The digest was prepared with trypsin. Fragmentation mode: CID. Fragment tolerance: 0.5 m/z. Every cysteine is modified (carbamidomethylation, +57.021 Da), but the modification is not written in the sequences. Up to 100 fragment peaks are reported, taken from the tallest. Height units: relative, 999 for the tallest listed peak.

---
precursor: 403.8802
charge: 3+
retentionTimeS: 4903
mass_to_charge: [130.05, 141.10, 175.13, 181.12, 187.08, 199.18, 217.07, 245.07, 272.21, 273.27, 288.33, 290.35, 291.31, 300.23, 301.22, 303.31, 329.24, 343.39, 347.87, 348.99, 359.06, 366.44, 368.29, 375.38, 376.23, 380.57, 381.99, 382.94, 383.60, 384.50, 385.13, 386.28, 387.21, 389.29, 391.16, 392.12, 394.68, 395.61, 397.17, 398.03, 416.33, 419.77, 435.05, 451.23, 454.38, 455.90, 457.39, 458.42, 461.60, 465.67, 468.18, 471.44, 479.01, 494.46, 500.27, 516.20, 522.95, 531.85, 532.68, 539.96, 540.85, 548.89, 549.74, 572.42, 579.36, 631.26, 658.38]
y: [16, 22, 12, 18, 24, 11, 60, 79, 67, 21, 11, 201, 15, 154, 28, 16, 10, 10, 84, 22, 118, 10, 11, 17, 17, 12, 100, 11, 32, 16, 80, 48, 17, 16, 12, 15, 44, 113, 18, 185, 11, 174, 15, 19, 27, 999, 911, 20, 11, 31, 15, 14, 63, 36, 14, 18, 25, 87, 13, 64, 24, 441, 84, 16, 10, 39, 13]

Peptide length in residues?
Its length is 9 residues.

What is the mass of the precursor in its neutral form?
It comes to 1208.619 Da, via (m/z − 1.00728) × 3.

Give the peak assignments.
{"455.90": "y7++", "548.89": "y8++", "290.35": "y4++", "300.23": "b2+", "347.87": "y5++", "272.21": "a2+", "631.26": "b5+", "454.38": "b7++"}

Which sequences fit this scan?
LWTDDYLRK, secure